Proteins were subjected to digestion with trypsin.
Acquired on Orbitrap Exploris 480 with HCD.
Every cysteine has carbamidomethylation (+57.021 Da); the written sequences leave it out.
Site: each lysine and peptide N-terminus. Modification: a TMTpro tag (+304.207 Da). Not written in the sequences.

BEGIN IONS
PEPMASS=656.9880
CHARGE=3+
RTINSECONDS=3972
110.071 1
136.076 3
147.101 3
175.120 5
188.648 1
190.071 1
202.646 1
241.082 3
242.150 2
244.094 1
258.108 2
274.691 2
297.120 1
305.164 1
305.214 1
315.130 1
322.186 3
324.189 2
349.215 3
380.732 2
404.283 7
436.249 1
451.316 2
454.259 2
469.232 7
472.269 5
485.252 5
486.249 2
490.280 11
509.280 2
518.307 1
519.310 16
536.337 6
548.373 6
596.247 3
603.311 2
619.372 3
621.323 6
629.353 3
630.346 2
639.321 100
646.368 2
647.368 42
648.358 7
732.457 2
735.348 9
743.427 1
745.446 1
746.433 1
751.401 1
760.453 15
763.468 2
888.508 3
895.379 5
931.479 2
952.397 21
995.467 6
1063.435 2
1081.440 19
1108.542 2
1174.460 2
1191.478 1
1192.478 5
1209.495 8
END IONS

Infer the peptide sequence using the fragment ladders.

A neutral mass of 1967.942 Da follows from the precursor at m/z 656.9880 with charge 3+.

Here is the y series, read from the C-terminus and starting from water plus a proton (19.018):
y1 175.120: +156.102 = R
y2 322.186: +147.066 = F
y3 485.252: +163.066 = Y
y5 735.348: +250.096 = possibly S + Y
y6 895.379: +160.031 = C(+57.02)
y7 952.397: +57.018 = G
y8 1081.440: +129.043 = E
y9 1209.495: +128.055 = Q
How far from the last y ion to MH+? 759.45 = a gap, left open

Reading the b ions from the N-terminus, with a proton (1.007) as the start:
b1 404.283: +403.276 = V with the terminal +304.21
b2 519.310: +115.027 = D
b3 647.368: +128.058 = Q
b4 760.453: +113.085 = L/I
b5 888.508: +128.055 = Q

Combined: VDQLQEGC[250.096]YFR. These steps give only the mass of each gap. Leu and Ile weigh the same, so both are written L.

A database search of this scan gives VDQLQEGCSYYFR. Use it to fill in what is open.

SY weighs 250.095, for the gap of 250.096.
Whole peptide: calculated 1967.937 Da, measured 1967.942.

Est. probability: 0.99
Ions assigned: 647.368 b3 | 952.397 y7 | 1081.440 y8 | 519.310 b2 | 760.453 b4 | 735.348 y5 | 1209.495 y9 | 404.283 b1 | 895.379 y6 | 1192.478 y9-NH3 | 175.120 y1 | 485.252 y3 | 596.247 y9-H2O 2+ | 322.186 y2 | 888.508 b5 | 619.372 a3 | 136.076 imm Y | 629.353 b3-H2O | 732.457 a4 | 258.108 int QE | 1063.435 y8-H2O | 242.150 int QL | 630.346 b3-NH3 | 486.249 y3 isotope | 244.094 int DQ | 305.214 cleaved tag | 315.130 int QEG | 1191.478 y9-H2O | 743.427 b4-NH3 | 305.164 y2-NH3 | 297.120 int QEG-H2O